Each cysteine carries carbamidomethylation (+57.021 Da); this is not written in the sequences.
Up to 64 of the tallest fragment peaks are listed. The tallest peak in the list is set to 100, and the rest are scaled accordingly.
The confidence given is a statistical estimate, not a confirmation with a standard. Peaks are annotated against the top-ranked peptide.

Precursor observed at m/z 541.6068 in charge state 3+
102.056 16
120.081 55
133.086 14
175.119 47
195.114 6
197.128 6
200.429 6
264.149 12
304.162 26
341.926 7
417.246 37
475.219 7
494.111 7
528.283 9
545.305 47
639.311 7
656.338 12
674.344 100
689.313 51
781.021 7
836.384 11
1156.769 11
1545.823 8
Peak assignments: y1+ +R = 175.119, y2+ +E = 304.162, y3+ +L = 417.246, y4+ +Q = 545.305, y5+ +E = 674.344, b2+ +VP = 197.128, b6+ = 689.313, b7+ +F = 836.384, y4-NH3+ = 528.283, y4-H2O++ = 264.149, y5-H2O+ = 656.338, int PTFE = 475.219, imm E = 102.056, imm F = 120.081
Shortlist:
1. VPTFEDFLEQLER | 99%
Mods: none | Elemental formula: C74H111N17O24 | Theoretical neutral mass: 1621.7988 Da | Protein's organism: Trypanosoma brucei | Observed mass: 1621.799 Da | Order not fixed by the main ion series: V1-P2, T3-D6

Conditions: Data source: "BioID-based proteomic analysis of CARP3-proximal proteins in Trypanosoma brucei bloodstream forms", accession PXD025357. Taxon: Trypanosoma brucei. Experimental condition: material: cells; time: bloodstream form. Cleaved with trypsin. Acquisition instrument: Q Exactive. Fragment m/z values are singly charged equivalents where a charge could be assigned, and as recorded otherwise.